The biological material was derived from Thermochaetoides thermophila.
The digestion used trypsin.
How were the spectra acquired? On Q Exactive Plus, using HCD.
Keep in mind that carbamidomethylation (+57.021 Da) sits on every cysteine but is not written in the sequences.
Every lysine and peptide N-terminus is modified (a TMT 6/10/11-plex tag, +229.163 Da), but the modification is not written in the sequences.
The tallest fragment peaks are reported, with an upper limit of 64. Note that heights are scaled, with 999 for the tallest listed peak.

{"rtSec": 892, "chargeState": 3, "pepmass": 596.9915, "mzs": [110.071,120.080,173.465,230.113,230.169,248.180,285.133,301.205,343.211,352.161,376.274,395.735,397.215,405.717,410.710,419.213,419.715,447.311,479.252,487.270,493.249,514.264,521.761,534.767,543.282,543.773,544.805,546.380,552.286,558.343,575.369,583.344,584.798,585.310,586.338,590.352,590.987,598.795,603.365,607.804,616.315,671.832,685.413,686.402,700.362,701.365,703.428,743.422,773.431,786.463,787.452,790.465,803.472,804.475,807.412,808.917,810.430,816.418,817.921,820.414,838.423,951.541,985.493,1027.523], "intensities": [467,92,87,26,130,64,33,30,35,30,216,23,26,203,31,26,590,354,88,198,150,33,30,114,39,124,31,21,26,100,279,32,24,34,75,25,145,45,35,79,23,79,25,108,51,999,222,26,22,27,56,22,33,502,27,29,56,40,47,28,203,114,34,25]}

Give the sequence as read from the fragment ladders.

A neutral mass of 1787.953 Da follows from the precursor at m/z 596.9915 with charge 3+.

Series: y; read from: C-terminus; start: water plus a proton (19.018):
y1 376.274: +357.256 = K(+229.16)
y2 447.311: +71.037 = A
y3 575.369: +128.058 = Q
y4 703.428: +128.059 = Q
y5 804.475: +101.047 = T
y6 951.541: +147.066 = F
Last y ion to whole peptide (MH+): 837.42 = a stretch that the mass alone does not identify

b ladder, starting at 1.007 for a proton, read from the N-terminus:
b1 301.205: +300.198 = A with the terminal +229.16
b? 487.270: +186.065 = a gap that fits W, or A + D, or E + G (order open)
b? 586.338: +99.068 = V
b? 701.365: +115.027 = D
b? 838.423: +137.058 = H
b? 985.493: +147.070 = F

From these steps alone: A[186.065 Da]VDHFTQQAK.

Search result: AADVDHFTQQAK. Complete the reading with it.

Gap 186.065 -> AD (186.064)
Peptide mass: 1787.957 Da (calculated).

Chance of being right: 99%
Marked peaks:
701.365 b5
419.715 b6++
804.475 y5
110.071 imm(H)
447.311 y2
575.369 y3
703.428 y4
376.274 y1
838.423 b6
487.270 b3
493.249 b7++
590.987 prec-H2O+++
230.169 intact tag
543.773 b8++
534.767 b8-H2O++
951.541 y6
686.402 y4-NH3
558.343 y3-NH3
120.080 imm(F)
607.804 b9++
671.832 b10++
586.338 b4
787.452 y5-NH3
810.430 a6
700.362 y10-H2O++
598.795 b9-H2O++
985.493 b7
285.133 internal HF
410.710 b6-H2O++
544.805 y7++
352.161 internal VDH
301.205 b1
820.414 b6-H2O
786.463 y5-H2O
230.113 internal TQ
685.413 y4-H2O